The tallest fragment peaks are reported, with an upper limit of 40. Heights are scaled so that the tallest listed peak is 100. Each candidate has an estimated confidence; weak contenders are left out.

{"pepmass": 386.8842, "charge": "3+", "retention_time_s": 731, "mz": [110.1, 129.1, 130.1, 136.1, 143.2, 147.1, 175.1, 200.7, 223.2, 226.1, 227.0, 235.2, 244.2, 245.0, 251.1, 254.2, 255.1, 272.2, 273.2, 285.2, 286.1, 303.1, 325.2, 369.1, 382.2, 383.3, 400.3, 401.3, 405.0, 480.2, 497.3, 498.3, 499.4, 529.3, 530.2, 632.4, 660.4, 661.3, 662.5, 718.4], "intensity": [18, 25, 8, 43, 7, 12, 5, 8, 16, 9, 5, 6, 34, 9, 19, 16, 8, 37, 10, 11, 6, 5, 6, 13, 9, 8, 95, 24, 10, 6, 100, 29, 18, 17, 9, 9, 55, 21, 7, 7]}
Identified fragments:
ion	m/z
y1 +K	147.1
y2 +R	303.1
y3 +P	400.3
y3^2	200.7
y4 +V	499.4
b2 +RP	254.2
b3 +A	325.2
b4 +G	382.2
b5 +D	497.3
b6 +Y	660.4
y2-18	285.2
b5-17	480.2
a2	226.1
a1 or y1-18	129.1
imm(Y)	136.1
y3 M+1	401.3
b5 M+1	498.3
b6 M+1	661.3
Sequences that fit: {"RPAGDYVPRK": "99%"}
Mods: none; Theoretical neutral mass: 1157.6305 Da; Share of listed intensity explained: 65%; Source protein: Transcription elongation factor A protein-like 6 (TCEAL6, Q6IPX3); Residues whose order the peaks leave open: R1-P2

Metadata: Organism(s): Homo sapiens. Experimental condition: clinical group: ovarian surgery patients. Digestion of the proteins employed trypsin. Note that the data were acquired on Orbitrap Eclipse with HCD fragmentation. Fragments were measured at unit resolution, so match them within 0.5 m/z.